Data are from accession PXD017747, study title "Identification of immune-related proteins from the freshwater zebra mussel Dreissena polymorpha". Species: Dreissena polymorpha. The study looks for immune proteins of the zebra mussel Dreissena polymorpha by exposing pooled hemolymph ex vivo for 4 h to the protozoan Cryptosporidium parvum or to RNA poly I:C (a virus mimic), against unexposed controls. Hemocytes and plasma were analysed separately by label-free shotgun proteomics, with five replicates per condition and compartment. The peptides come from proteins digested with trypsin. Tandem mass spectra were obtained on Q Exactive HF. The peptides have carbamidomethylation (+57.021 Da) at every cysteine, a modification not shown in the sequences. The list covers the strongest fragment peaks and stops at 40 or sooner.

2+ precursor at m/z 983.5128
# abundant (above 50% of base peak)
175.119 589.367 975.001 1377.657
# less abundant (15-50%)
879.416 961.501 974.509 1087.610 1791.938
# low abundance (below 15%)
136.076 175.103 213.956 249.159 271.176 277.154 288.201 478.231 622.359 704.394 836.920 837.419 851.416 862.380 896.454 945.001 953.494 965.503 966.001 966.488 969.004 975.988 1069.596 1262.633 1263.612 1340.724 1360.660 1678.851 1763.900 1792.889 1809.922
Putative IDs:
#1 LYNSMNRPGTKDSTLIR, probability 0.99
Mods: none; Calculated mass: 1965.0102 Da; Error: +0.4 ppm; Intensity explained: 78%; Cleavages seen: 8 of 16; Observed mass: 1965.011 Da
Assignments: 175.119: y1; 288.201: y2; 589.367: y5; 704.394: y6; 1087.610: y10; 622.359: y11++; 277.154: b2; 478.231: b4; 879.416: b7; 1262.633: b11; 1377.657: b12; 896.454: b16++; 271.176: y2-NH3; 1069.596: y10-H2O; 1340.724: y12-NH3; 836.920: y15-NH3++; 862.380: b7-NH3; 249.159: a2; 851.416: a7; 974.509: precursor-H2O++; 975.001: precursor-NH3++; 136.076: Y immonium; 837.419: y15-NH3++ M+1